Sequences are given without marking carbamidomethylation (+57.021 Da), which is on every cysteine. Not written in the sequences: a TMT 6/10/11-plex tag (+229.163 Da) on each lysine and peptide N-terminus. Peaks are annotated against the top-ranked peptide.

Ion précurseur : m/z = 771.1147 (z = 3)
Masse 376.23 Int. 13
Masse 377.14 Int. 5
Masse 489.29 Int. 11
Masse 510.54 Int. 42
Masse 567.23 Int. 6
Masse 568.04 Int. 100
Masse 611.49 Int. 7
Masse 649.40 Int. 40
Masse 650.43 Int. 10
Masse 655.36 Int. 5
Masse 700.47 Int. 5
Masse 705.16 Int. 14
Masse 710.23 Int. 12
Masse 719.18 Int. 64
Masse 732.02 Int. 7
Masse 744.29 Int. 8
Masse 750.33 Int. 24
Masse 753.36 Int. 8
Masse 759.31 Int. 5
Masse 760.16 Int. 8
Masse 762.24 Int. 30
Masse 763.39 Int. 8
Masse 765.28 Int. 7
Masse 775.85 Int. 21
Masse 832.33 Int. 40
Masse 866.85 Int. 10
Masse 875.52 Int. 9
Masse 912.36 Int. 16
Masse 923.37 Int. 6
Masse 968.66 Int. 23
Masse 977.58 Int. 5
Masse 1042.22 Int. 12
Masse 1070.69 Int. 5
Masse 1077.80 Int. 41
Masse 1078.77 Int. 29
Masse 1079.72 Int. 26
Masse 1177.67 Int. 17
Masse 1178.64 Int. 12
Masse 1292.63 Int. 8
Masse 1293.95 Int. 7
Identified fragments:
- y1 +K, 376.23
- y2 +L, 489.29
- y3 +C, 649.40
- y5 +LI, 875.52
- y8 +SSQ, 1177.67
- y9 +D, 1292.63
- b5²⁺, 510.54
- b6²⁺ +D, 568.04
- b7²⁺ +S, 611.49
- b8²⁺ +S, 655.36
- b9²⁺ +Q, 719.18
- b10²⁺ +L, 775.85
- b11²⁺ +I, 832.33
- b12²⁺ +C, 912.36
- b13²⁺ +L, 968.66
- precursor-H2O³⁺, 765.28
- y3 iso1, 650.43
- y8 iso1, 1178.64
Putative peptide: FGIKDDSSQLICLK, confident, 99%
Error: -0.1 ppm; Share of listed intensity explained: 61%; Protein: EKC/KEOPS complex subunit CGI121 (CGI121, Q03705); Species: Saccharomyces cerevisiae; Residues whose order the peaks leave open: F1-D5

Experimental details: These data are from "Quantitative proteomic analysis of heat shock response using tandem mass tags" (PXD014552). Origin (species): Saccharomyces cerevisiae. Fragment m/z values are accurate only to about 0.5.